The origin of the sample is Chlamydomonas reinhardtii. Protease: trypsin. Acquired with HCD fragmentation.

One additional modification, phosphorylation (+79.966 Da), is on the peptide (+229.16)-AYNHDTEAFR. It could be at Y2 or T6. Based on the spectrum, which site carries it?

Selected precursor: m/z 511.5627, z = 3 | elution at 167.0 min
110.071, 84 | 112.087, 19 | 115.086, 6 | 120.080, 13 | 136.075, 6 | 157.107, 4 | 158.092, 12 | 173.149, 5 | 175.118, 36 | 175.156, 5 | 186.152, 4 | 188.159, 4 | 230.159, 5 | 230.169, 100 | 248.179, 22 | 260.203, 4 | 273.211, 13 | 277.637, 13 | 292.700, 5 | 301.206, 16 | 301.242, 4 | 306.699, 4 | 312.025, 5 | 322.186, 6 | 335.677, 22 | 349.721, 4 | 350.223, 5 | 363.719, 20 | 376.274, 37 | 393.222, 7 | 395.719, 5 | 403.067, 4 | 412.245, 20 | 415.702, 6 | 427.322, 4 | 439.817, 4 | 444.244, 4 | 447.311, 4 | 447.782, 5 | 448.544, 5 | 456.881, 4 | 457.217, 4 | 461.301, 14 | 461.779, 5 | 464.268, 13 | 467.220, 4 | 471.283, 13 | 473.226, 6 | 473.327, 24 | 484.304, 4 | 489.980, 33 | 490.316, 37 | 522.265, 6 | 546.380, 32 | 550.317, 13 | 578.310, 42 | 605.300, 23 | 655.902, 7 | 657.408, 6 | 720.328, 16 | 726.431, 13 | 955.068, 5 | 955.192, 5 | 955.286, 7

b5++ at 415.702, b2 at 464.268 and b3 at 578.310 can be matched with the modification on T6, but not with it on Y2. Site assignment: T6 ((+229.16)-AYNHDT(+79.97)EAFR).

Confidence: 99%
Peak annotations: 110.07 H immonium, 112.09 R-NH3 immonium, 120.08 F immonium, 136.08 Y immonium, 157.11 y1-H2O, 158.09 y1-NH3, 175.12 y1, 230.17 tag ion, 273.21 a1, 301.21 b1, 322.19 y2, 393.22 y3, 415.70 b5++, 457.22 b6-H3PO4++, 464.27 b2, 522.27 y4, 550.32 a3, 578.31 b3, 605.30 y5-H3PO4, 720.33 y6-H3PO4